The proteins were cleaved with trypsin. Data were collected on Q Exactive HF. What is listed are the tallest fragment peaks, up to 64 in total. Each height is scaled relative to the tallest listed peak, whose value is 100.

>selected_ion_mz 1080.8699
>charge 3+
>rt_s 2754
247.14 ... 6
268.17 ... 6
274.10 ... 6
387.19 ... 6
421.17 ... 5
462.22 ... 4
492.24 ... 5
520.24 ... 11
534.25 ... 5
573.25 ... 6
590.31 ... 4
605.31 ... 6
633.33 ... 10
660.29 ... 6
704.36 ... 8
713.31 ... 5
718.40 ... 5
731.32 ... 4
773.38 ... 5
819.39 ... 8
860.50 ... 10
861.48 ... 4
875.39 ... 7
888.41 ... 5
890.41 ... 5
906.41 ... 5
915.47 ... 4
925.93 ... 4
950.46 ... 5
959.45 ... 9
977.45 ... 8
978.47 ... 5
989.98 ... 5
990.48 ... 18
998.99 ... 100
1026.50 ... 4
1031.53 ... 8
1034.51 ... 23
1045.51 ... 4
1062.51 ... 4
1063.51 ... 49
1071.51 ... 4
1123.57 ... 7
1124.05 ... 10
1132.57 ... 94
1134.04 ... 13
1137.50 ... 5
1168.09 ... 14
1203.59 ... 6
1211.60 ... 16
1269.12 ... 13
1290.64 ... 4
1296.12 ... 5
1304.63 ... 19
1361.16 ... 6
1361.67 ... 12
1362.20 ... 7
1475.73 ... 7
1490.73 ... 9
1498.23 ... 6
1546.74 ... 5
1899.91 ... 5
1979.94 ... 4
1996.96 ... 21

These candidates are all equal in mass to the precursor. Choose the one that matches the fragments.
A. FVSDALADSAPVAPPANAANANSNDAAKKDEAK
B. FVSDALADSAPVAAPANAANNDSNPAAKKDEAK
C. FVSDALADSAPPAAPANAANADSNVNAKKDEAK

A
Compare the matched b and y ions: 26 for A, 20 for B and 16 for C.

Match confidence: good
Peak assignments: 247.14 (b2), 268.17 (internal APV), 274.10 (internal SDA), 387.19 (internal SDAL), 462.22 (y4), 492.24 (a5), 520.24 (b5), 590.31 (y5), 633.33 (b6), 704.36 (b7), 718.40 (y6), 819.39 (b8), 860.50 (y8), 888.41 (b9-H2O), 906.41 (b9), 950.46 (y19++), 959.45 (b10-H2O), 977.45 (b10), 989.98 (y20-H2O++), 990.48 (y20-NH3++), 998.99 (y20++), 1034.51 (y21++), 1123.57 (y23-H2O++), 1124.05 (y23-NH3++), 1132.57 (y23++), 1168.09 (y24++), 1211.60 (y25++), 1269.12 (y26++), 1290.64 (y12), 1296.12 (y27-NH3++), 1304.63 (y27++), 1361.16 (y28++), 1361.67 (y13), 1475.73 (y14), 1546.74 (y15), 1899.91 (y19), 1979.94 (y20-NH3), 1996.96 (y20)